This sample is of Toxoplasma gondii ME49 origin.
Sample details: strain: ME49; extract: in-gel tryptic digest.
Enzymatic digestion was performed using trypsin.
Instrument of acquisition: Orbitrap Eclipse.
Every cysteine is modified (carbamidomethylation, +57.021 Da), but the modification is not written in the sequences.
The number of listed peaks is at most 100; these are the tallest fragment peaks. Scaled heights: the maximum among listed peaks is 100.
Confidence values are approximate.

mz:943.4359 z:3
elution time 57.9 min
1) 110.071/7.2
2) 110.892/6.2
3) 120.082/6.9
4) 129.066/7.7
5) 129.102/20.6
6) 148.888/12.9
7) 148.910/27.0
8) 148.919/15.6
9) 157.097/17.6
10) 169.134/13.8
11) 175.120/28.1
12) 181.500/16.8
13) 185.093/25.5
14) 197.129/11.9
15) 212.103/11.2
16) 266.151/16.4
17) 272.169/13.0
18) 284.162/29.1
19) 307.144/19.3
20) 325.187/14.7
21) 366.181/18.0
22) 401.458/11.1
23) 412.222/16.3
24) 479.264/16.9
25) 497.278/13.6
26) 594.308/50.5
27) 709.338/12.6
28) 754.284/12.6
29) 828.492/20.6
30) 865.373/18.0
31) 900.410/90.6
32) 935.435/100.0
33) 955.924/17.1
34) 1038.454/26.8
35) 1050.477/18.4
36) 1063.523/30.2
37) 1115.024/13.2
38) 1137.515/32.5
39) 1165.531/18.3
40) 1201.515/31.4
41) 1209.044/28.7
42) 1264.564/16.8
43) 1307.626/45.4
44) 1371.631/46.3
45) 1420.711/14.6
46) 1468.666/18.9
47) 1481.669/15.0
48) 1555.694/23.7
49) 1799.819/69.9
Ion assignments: 175.120 y1, 594.308 y5, 709.338 y6, 935.435 y8, 1063.523 y9, 1468.666 y13, 1555.694 y14, 1799.819 y16, 900.410 y16^2, 1050.477 y19^2, 1115.024 y20^2, 1165.531 y21^2, 1209.044 y22^2, 185.093 b2, 284.162 b3, 412.222 b4, 955.924 y17-NH3^2, 1264.564 y23-NH3^2, 266.151 b3-H2O, 157.097 a2, 169.134 int(PV-CO), 197.129 int(PV), 120.082 imm F
Sequence: SPVQSTETAQPFSGCGMKPEDSGQFR
Reliability: fairly high, 90%
Cleavages seen: 14 of 25; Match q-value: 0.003; Observed mass: 2827.286 Da